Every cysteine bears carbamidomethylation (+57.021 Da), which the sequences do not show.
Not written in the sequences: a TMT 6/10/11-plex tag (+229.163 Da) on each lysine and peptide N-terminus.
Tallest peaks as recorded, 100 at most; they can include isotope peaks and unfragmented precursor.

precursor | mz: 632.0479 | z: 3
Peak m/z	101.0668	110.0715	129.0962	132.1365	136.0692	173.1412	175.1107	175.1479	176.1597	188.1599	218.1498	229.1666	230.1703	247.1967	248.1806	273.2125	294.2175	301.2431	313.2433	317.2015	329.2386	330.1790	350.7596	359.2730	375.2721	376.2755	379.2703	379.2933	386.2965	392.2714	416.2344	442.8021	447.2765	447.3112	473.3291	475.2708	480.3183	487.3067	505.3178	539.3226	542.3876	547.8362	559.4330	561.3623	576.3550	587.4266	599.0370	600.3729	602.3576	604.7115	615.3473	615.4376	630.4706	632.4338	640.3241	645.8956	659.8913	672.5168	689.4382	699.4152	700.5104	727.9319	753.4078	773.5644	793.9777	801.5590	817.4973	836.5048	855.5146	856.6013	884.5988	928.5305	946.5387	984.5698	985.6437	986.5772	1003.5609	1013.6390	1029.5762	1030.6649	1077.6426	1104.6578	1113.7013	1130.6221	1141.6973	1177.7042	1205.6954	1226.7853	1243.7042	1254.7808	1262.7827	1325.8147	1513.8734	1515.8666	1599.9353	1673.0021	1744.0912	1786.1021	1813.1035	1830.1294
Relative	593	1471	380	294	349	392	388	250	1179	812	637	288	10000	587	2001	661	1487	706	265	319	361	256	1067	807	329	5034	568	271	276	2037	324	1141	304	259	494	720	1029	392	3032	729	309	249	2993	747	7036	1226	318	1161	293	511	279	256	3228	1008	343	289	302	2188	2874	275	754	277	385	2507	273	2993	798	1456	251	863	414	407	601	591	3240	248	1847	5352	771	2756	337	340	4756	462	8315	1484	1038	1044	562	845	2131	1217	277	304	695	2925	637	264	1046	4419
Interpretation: KLTM(ox)EQIAEK
Chance of being right: 99%
Elemental formula: C75[13C]12H151N16[15N]3O24S | Monoisotopic mass: 1893.1214 Da | Precursor mass error: +0.3 ppm
Peak labels: [(230.1703, "whole tag"), (294.2175, "b1^2+"), (350.7596, "b2^2+"), (376.2755, "y1"), (487.3067, "y2-H2O"), (505.3178, "y2"), (539.3226, "b5^2+"), (559.4330, "a1"), (576.3550, "y3"), (587.4266, "b1"), (659.8913, "b7^2+"), (672.5168, "a2"), (689.4382, "y4"), (700.5104, "b2"), (773.5644, "a3"), (801.5590, "b3"), (817.4973, "y5"), (884.5988, "b4-CH4SO"), (928.5305, "y6-H2O"), (946.5387, "y6"), (1013.6390, "b5-CH4SO"), (1029.5762, "y7-CH4SO"), (1077.6426, "b5"), (1130.6221, "y8-CH4SO"), (1141.6973, "b6-CH4SO"), (1177.7042, "a6"), (1205.6954, "b6"), (1243.7042, "y9-CH4SO"), (1254.7808, "b7-CH4SO"), (1325.8147, "b8-CH4SO")]

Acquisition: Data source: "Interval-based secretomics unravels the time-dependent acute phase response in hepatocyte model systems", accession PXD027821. Origin (species): Homo sapiens. The peptides result from digestion with trypsin. Which instrument? Q Exactive.